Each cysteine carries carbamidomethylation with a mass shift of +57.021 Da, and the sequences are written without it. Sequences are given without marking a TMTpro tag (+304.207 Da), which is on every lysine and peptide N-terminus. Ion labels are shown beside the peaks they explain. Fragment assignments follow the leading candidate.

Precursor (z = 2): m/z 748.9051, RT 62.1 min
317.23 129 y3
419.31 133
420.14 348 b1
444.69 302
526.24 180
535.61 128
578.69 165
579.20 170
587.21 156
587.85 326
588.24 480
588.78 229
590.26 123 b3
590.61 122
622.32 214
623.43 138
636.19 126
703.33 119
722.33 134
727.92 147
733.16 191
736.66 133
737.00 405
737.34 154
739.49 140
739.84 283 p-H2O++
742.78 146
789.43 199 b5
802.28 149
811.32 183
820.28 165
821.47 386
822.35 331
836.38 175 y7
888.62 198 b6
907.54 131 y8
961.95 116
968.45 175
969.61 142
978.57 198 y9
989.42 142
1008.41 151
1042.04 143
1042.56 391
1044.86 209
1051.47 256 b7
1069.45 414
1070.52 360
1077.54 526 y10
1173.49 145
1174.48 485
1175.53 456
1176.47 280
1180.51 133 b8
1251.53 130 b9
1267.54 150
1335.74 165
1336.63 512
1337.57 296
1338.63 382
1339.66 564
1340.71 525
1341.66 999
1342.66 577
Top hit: DVAAQVYEAAR (90%)
Modified residues: only the fixed ones
Chemical formula: C59[13C]7H106N16[15N]2O21
Calculated mass: 1495.7955 Da
Precursor error: +0.1 ppm
Backbone bonds with an ion: 9 of 10
Protein: Hydride transferase 1 (KY5_1235, A0A291Q409)
Residues: 295-305
Species: Streptomyces formicae
Order taken from the database: A10-R11

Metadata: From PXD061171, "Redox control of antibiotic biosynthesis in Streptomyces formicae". Species: Streptomyces formicae. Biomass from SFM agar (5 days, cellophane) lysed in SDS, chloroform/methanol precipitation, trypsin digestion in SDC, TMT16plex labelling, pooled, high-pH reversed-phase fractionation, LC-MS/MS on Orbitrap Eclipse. Sample details: material: whole-cell biomass; medium: SFM agar; time: 5 days growth. Proteolysis was carried out with trypsin. Mass spectrometer Orbitrap Eclipse, fragmentation CID. Fragment tolerance: 0.5 m/z.